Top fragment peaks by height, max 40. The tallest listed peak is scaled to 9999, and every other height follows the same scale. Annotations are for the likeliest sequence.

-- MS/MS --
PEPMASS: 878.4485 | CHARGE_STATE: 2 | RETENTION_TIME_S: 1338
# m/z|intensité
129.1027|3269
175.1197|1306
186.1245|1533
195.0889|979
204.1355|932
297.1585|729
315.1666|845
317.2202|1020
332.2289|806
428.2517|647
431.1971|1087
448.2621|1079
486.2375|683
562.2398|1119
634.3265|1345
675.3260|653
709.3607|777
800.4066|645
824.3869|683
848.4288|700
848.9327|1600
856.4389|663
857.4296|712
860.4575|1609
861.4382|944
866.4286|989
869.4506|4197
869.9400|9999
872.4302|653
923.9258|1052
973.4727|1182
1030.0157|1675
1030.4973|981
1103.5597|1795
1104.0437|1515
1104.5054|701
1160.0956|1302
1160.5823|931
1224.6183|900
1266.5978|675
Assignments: y1 +R = 175.1197; y11 = 1104.5054; y15 2+ = 800.4066; precursor-H2O 2+ = 869.4506; precursor-NH3 2+ = 869.9400
Peptide: RPVWLHGTNMGGGFAR, probability 60% / something else, probability 40%

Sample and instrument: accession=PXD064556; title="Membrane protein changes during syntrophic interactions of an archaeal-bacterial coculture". Species in the dataset: Nitratidesulfovibrio vulgaris str. Hildenborough and Methanococcus maripaludis S2. The sample: material: whole cells; medium: CCMA medium, anaerobic, 37 °C; time: stationary phase. Digestion was done with trypsin. These are HCD spectra acquired on Orbitrap Exploris 480.